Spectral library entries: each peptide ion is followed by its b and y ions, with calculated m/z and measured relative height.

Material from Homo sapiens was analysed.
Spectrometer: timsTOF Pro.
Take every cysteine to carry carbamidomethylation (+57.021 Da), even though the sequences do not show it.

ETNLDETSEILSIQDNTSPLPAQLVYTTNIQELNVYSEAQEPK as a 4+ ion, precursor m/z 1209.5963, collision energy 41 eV
peak_mz:458.22 | relInt:367 | ion:b4; peak_mz:501.27 | relInt:785 | ion:y4; peak_mz:702.29 | relInt:999 | ion:b6
peak_mz:788.38 | relInt:550 | ion:y7; peak_mz:890.37 | relInt:581 | ion:b8; peak_mz:951.44 | relInt:296 | ion:y8
peak_mz:1132.50 | relInt:724 | ion:b10; peak_mz:1164.55 | relInt:550 | ion:y10; peak_mz:1245.58 | relInt:245 | ion:b11
peak_mz:1423.23 | relInt:632 | ion:y25++

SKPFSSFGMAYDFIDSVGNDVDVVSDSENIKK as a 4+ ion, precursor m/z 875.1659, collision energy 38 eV
peak_mz:460.74 | relInt:739 | ion:y8++; peak_mz:659.79 | relInt:718 | ion:b12++; peak_mz:718.41 | relInt:612 | ion:y6
peak_mz:789.87 | relInt:422 | ion:b14++; peak_mz:902.95 | relInt:295 | ion:y17++; peak_mz:960.46 | relInt:520 | ion:y18++
peak_mz:969.45 | relInt:450 | ion:b9; peak_mz:1019.54 | relInt:999 | ion:y9; peak_mz:1318.58 | relInt:267 | ion:b12
peak_mz:1332.70 | relInt:253 | ion:y12; peak_mz:1447.73 | relInt:387 | ion:y13

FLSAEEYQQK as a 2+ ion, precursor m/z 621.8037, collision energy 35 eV
peak_mz:275.17 | relInt:672 | ion:y2; peak_mz:348.19 | relInt:557 | ion:b3; peak_mz:403.23 | relInt:557 | ion:y3
peak_mz:566.29 | relInt:508 | ion:y4; peak_mz:677.31 | relInt:540 | ion:b6; peak_mz:695.34 | relInt:450 | ion:y5
peak_mz:824.38 | relInt:328 | ion:y6; peak_mz:895.42 | relInt:303 | ion:y7; peak_mz:982.45 | relInt:999 | ion:y8
peak_mz:1095.53 | relInt:508 | ion:y9

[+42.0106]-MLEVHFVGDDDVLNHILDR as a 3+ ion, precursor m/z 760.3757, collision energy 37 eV
peak_mz:287.14 | relInt:537 | ion:b2; peak_mz:327.19 | relInt:641 | ion:y5++; peak_mz:403.23 | relInt:947 | ion:y3
peak_mz:416.18 | relInt:347 | ion:b3; peak_mz:490.29 | relInt:999 | ion:y8++; peak_mz:515.25 | relInt:271 | ion:b4
peak_mz:516.31 | relInt:583 | ion:y4; peak_mz:652.31 | relInt:381 | ion:b5; peak_mz:653.37 | relInt:462 | ion:y5
peak_mz:662.83 | relInt:289 | ion:y11++; peak_mz:691.34 | relInt:312 | ion:y12++; peak_mz:740.87 | relInt:375 | ion:y13++
peak_mz:767.42 | relInt:347 | ion:y6; peak_mz:799.38 | relInt:167 | ion:b6; peak_mz:814.41 | relInt:473 | ion:y14++
peak_mz:880.50 | relInt:283 | ion:y7; peak_mz:882.94 | relInt:497 | ion:y15++; peak_mz:898.45 | relInt:156 | ion:b7
peak_mz:938.95 | relInt:606 | ion:b16++; peak_mz:955.47 | relInt:231 | ion:b8; peak_mz:979.57 | relInt:231 | ion:y8
peak_mz:996.99 | relInt:144 | ion:y17++; peak_mz:1070.50 | relInt:381 | ion:b9; peak_mz:1185.52 | relInt:219 | ion:b10
peak_mz:1300.55 | relInt:300 | ion:b11; peak_mz:1399.62 | relInt:352 | ion:b12